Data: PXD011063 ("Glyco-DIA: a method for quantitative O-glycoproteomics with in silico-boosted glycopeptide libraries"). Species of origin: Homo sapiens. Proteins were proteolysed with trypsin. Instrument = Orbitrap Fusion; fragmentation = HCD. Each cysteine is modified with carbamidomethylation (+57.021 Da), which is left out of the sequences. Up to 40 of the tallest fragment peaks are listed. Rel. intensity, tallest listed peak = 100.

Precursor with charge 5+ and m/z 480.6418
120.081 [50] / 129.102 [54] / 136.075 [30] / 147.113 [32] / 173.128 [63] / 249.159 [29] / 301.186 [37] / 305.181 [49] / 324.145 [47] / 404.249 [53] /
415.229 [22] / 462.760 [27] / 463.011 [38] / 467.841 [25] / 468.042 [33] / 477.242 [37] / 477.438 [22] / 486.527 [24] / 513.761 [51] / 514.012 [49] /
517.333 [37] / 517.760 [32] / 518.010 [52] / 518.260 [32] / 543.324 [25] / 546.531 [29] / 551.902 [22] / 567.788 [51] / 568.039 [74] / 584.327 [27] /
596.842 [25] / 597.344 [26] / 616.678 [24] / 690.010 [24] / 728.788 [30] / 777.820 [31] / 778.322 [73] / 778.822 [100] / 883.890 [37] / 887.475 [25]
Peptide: MSIFGHSM(+15.99)GGHGALICALKNPGK
Estimated probability: 65%
Next best: M(+15.99)SIFGHSMGGHGALICALKNPGK (25%)
Positional isomers that this scan does not fully resolve.
Assignments, assuming the first:
| m/z | ion |
|---|---|
| 120.081 | immonium F |
| 129.102 | y1-18 |
| 147.113 | y1 |
| 301.186 | y3 |
| 415.229 | y4 |
| 467.841 | p-64^5 |
| 468.042 | p-64^5 M+1 |
| 543.324 | y5 |
| 584.327 | y11-17^2 |
| 690.010 | y20^3 |
| 887.475 | y8 |